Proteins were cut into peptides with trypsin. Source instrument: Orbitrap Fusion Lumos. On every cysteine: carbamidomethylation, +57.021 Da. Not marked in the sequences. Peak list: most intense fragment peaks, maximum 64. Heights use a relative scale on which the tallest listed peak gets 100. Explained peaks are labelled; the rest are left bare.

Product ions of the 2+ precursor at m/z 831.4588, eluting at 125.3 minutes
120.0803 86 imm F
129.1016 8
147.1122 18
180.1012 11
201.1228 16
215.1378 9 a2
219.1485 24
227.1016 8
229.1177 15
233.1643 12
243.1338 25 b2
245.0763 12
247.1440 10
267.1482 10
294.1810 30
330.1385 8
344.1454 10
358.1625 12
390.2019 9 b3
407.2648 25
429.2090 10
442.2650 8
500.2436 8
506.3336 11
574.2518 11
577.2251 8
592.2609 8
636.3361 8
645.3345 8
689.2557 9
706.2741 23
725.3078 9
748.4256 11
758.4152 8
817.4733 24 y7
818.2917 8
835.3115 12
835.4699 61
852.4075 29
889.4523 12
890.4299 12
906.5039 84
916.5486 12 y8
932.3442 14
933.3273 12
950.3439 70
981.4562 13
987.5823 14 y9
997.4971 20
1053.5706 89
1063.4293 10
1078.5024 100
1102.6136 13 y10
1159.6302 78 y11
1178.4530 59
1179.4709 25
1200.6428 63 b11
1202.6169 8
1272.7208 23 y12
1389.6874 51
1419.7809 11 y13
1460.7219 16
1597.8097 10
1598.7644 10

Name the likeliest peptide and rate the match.
LEFLGDAVLELTVSR
ID confidence: high
Apparently also in the isolation window: IM[Oxidation]SDNEEDIDIFFASNQVLFK (3+), giving y1 = 147.1122 | y2 = 294.1810 | y3 = 407.2648 | y4 = 506.3336 | b5 = 577.2251 | b6 = 706.2741 | b7 = 835.3115 | y7 = 835.4699 | y8 = 906.5039 | b8 = 950.3439 | y9 = 1053.5706 | b9 = 1063.4293 | b10 = 1178.4530